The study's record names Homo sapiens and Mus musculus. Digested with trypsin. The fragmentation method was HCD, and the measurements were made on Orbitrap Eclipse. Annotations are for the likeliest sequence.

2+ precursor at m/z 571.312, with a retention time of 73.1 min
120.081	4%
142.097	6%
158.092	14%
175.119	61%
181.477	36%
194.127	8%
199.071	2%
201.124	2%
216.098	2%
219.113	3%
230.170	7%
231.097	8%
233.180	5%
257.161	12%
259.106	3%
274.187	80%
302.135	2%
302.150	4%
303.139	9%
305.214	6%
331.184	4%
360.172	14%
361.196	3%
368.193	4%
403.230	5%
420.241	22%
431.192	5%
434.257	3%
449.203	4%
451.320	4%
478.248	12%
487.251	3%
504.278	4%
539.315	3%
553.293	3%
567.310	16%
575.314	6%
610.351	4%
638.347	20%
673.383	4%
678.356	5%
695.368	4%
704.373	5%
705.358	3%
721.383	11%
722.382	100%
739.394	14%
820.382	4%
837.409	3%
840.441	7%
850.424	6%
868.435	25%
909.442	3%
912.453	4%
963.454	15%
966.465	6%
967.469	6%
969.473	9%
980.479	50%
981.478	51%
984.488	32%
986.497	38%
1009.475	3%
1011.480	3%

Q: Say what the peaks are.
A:
imm F: 120.081
y1-NH3: 158.092
y1: 175.119
internal-FA: 219.113
internal-TE: 231.097
y2-NH3: 257.161
y2: 274.187
internal-ATE: 302.135
whole tag: 305.214
y3: 403.230
b1: 420.241
internal-FATE: 449.203
y4-NH3: 487.251
y4: 504.278
a2: 539.315
b2: 567.310
y5: 575.314
a3: 610.351
b3: 638.347
y6-H2O: 704.373
y6-NH3: 705.358
b4-H2O: 721.383
y6: 722.382
b4: 739.394
a5: 840.441
b5-H2O: 850.424
b5: 868.435

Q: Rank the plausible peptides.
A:
1) (+304.21)-DFATEVR (0.99)

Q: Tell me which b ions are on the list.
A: b1, b2, b3, b4 and b5.

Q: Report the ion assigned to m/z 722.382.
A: That's y6 at m/z 722.382, in other words the last 6 residues (FATEVR), charge 1+.